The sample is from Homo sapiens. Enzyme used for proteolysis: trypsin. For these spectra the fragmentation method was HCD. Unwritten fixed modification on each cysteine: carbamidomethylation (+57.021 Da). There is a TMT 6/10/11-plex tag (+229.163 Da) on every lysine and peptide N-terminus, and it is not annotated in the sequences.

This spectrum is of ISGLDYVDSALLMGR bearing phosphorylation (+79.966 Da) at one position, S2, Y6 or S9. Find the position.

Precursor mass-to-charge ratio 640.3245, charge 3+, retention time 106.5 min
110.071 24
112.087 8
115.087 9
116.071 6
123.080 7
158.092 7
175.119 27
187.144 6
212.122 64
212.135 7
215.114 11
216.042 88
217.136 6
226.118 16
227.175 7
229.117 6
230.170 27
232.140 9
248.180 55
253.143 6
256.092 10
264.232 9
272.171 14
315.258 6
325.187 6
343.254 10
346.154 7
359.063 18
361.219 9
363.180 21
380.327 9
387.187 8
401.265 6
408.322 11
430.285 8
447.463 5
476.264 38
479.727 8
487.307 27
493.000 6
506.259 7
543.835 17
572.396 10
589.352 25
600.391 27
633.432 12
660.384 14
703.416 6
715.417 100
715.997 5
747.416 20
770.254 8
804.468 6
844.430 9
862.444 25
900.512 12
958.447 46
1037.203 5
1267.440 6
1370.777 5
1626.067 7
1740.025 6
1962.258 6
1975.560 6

The site of modification is Y6; the peptide is ISGLDY(+79.97)VDSALLMGR. The modification must be on Y6, not on S9, to fit y_7 at 747.416, y_8 at 862.444 and b_6 at 958.447. Compatible with b_3 at 487.307, b_4 at 600.391 and b_5 at 715.417: Y6. Not compatible: S2.

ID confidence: firm
Explained peaks:
* 112.087 = R-NH3 immonium
* 158.092 = y_1-NH3
* 175.119 = y_1
* 215.114 = y_2-NH3
* 216.042 = Y(ph) immonium
* 227.175 = int(LL)
* 229.117 = int(LD)
* 230.170 = whole tag
* 232.140 = y_2
* 315.258 = a_1
* 343.254 = b_1
* 346.154 = y_3-NH3
* 359.063 = int(DY(+79.97))
* 363.180 = y_3
* 387.187 = int(DSAL)
* 430.285 = b_2
* 476.264 = y_4
* 487.307 = b_3
* 572.396 = a_4
* 589.352 = y_5
* 600.391 = b_4
* 660.384 = y_6
* 715.417 = b_5
* 747.416 = y_7
* 844.430 = y_8-H2O
* 862.444 = y_8
* 958.447 = b_6